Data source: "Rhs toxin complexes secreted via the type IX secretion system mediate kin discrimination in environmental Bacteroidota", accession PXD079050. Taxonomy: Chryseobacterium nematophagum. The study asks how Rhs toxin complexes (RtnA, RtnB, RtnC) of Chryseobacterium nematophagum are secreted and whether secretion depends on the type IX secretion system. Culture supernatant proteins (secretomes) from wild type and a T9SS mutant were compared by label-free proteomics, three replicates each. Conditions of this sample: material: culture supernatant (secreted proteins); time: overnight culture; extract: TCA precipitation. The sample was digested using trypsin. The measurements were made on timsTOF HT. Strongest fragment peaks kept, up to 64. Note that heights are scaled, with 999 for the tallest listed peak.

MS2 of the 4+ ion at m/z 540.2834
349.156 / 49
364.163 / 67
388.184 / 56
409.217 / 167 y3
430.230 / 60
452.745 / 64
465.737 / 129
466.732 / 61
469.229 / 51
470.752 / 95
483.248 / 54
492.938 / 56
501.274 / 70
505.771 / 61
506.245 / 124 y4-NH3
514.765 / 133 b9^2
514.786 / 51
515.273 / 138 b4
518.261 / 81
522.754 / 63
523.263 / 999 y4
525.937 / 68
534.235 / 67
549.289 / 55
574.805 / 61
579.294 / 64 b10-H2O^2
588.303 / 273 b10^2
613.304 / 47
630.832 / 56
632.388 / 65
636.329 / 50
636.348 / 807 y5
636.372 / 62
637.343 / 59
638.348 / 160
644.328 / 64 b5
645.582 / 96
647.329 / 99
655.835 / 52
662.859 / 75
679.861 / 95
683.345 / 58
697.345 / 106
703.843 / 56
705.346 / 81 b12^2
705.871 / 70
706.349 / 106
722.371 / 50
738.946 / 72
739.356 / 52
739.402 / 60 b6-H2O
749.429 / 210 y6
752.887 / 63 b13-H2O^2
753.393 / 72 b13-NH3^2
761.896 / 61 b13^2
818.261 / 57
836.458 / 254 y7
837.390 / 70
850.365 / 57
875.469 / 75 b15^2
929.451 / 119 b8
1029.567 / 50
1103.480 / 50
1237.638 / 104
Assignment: KKEEELGDVFFSLINYAR (0.99)
Monoisotopic mass: 2157.1106 Da | Error: -2.8 ppm | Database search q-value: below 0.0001 | Measured neutral mass: 2157.104 Da | Order not shown by the fragments: K1-E4, L6-D8, Y16-R18